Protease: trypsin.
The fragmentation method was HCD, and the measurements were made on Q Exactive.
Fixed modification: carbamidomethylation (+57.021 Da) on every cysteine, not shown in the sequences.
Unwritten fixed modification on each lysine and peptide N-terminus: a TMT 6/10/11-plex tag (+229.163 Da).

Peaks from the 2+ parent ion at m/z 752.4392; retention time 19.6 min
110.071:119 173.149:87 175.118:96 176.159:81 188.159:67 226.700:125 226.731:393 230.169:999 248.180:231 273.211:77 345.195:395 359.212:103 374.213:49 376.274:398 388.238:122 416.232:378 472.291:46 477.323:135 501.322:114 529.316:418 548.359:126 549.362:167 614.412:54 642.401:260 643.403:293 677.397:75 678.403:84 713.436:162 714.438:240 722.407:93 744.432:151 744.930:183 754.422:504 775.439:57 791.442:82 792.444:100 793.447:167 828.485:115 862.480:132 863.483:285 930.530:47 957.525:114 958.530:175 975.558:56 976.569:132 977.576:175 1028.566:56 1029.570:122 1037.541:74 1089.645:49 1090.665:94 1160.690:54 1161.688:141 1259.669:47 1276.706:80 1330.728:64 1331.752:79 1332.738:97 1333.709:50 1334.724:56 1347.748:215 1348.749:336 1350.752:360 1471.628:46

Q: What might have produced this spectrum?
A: DALLANEATK (confident)

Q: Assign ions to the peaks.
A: 230.169 (cleaved tag), 529.316 (b3), 376.274 (y1), 345.195 (b1), 416.232 (b2), 642.401 (b4), 958.530 (y7-NH3), 713.436 (b5), 477.323 (y2), 862.480 (y6), 548.359 (y3), 388.238 (a2), 501.322 (a3), 791.442 (y5), 677.397 (y4), 975.558 (y7), 614.412 (a4)

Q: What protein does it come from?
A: Annexin D1 (ANN1, Q9SYT0), residues 88 to 97.

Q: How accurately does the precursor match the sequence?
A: Calculated m/z 752.4428 implies an error of -4.8 ppm.

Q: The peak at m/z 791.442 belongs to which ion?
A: m/z 791.442, ion y5, the last 5 residues (NEATK), charge 1+.